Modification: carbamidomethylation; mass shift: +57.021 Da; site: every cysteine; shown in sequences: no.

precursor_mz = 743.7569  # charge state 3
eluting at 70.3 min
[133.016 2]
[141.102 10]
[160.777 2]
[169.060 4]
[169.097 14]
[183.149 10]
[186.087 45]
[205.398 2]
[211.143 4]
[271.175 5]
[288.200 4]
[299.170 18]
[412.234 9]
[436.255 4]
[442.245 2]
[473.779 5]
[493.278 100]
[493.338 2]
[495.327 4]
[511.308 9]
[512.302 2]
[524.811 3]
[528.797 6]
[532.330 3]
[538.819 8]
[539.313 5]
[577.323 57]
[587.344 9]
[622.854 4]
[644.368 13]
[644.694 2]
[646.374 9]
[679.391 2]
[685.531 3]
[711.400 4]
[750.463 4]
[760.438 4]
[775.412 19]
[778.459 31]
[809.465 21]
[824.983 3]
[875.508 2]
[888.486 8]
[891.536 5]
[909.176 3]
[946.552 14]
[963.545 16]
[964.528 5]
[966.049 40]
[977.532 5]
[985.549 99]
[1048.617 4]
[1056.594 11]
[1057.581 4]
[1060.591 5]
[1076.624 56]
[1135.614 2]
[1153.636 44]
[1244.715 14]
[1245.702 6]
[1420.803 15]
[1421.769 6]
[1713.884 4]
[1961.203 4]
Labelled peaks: y2 +LR (288.200) | y4 +MI (532.330) | y5 +N (646.374) | y6 +E (775.412) | y7 +I (888.486) | y8 +P (985.549) | y8²⁺ (493.278) | y9 +A (1056.594) | y9²⁺ (528.797) | y10 +P (1153.636) | y10²⁺ (577.323) | y13 +PGL (1420.803) | y14²⁺ +V (760.438) | y17²⁺ +PWK (966.049) | y17³⁺ (644.368) | b2 +AN (186.087) | b3 +I (299.170) | b7 (809.465) | b9 +PG (963.545) | b10 +L (1076.624) | b10²⁺ (538.819) | b11²⁺ +P (587.344) | b12 +A (1244.715) | b12²⁺ (622.854) | y10-H2O (1135.614) | b2-NH3 (169.060) | a3 (271.175) | PA-CO internal (141.102) | PA internal (169.097) | IP-CO internal (183.149) | IP internal (211.143) | PWK internal (412.234) | PGLPA internal (436.255)
Ranked matches: {"ANIPWKVPGLPAPIENMILR": "99%"}
Mods: none
Formula: C104H169N27O25S
Error: -0.7 ppm
Share of listed intensity explained: 82%
Cleavages seen: 13 of 19
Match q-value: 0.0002
Stretches of unproven order: A1-N2, P4-K6, P8-G9, M17-I18, L19-R20

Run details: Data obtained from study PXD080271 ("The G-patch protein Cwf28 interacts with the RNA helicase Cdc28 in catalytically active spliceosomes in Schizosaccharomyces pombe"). The biological source of the sample is Schizosaccharomyces pombe. Sample conditions: strain: h- cwf28-TAP::KanMX4; genotype: Cwf28 C-terminally TAP-tagged; material: tandem affinity purification eluate from cells; treatment: bait: Cwf28-TAP; medium: YE + 5S, 32 °C; extract: tandem affinity purification, tryptic digest. The protease here was trypsin. Setup: LTQ Orbitrap Elite, HCD.